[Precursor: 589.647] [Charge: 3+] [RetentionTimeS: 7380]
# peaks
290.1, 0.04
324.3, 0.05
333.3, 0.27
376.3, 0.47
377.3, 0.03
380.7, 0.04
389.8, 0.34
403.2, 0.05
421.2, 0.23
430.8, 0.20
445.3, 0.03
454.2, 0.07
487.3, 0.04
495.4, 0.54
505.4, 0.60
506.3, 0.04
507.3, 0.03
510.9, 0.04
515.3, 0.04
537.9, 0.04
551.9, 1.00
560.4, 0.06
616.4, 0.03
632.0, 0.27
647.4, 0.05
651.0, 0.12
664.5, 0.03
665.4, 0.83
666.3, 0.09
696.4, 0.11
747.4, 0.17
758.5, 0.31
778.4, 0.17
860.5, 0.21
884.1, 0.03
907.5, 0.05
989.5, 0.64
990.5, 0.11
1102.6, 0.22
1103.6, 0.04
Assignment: [TMT6plex]-PGMTMIEIC[Carbamidomethyl]EK[TMT6plex] (0.99)
PTMs: a TMT 6/10/11-plex tag on the N-terminus, carbamidomethylation on C9 and a TMT 6/10/11-plex tag on K11 | Molecular formula: C70[13C]8H133N15[15N]2O22S3 | Bonds covered: 8 of 10 | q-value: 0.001 | From protein: Methionine aminopeptidase 2 (METAP2, P50579) | Precursor neutral mass: 1765.919 Da
Fragment assignments: 551.9 b8++ | 665.4 y3 | 989.5 b7 | 505.4 y2 | 495.4 b7++ | 376.3 y1 | 389.8 y4++ | 632.0 b9++ | 333.3 y3++ | 1102.6 b8 | 860.5 b6 | 430.8 b6++ | 747.4 b5 | 778.4 y4 | 696.4 b10++ | 990.5 b7 isotope | 666.3 y3 isotope | 454.2 y5++ | 647.4 y3-H2O | 907.5 y5 | 506.3 y2 isotope | 510.9 y6++ | 1103.6 b8 isotope | 515.3 b3 | 377.3 y1 isotope | 616.4 b4 | 445.3 y5-H2O++

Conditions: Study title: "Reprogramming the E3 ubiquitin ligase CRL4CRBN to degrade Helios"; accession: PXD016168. The sample under study is from Homo sapiens. Sample details: run type: fraction series; strain: Jurkat; material: cells; health: T-cell acute lymphoblastic leukemia cell line; time: 4 hours; tmt channels: vehicle (DMSO) x3, ALV1 1 µM, ALV2 1 µM; fraction: 3. The protease used was trypsin. The instrument in this experiment was Orbitrap Fusion Lumos; ions were fragmented by CID. MS2 resolution: low (0.5 m/z tolerance).